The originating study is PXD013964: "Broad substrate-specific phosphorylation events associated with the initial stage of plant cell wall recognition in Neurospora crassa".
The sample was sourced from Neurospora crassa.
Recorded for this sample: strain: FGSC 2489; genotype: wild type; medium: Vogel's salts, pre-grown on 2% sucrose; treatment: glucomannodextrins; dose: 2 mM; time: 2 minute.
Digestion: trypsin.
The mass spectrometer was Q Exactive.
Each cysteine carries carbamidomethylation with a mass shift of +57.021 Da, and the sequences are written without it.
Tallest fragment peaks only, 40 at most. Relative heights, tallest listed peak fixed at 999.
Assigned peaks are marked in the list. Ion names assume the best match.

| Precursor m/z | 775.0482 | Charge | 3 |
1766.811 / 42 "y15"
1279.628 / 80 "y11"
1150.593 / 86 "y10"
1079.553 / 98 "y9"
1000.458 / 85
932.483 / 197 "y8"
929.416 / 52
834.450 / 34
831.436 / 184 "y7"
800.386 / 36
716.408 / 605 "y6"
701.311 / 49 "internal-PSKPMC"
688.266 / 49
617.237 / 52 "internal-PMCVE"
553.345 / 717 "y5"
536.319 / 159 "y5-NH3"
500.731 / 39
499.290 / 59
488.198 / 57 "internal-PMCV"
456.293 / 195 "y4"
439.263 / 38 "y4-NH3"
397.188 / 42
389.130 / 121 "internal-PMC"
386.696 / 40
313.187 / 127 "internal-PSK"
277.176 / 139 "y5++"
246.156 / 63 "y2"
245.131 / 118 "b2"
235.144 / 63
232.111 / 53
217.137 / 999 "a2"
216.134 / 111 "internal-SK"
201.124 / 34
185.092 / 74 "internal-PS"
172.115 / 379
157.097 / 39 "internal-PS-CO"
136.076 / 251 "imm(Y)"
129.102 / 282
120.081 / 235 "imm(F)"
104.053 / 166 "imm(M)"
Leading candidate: MIPSKPMCVEAFTDYPPLGR(+14.02) (fairly high)
Modified residues: methylation on R20
Formula: C104H163N25O29S3
Calculated mass: 2322.1211 Da
Mass error: +0.7 ppm
Bond coverage: 11 of 19
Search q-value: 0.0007
Observed mass: 2322.123 Da
Residues whose order the peaks leave open: M1-I2, P3-K5, P6-V9, P17-L18, G19-R20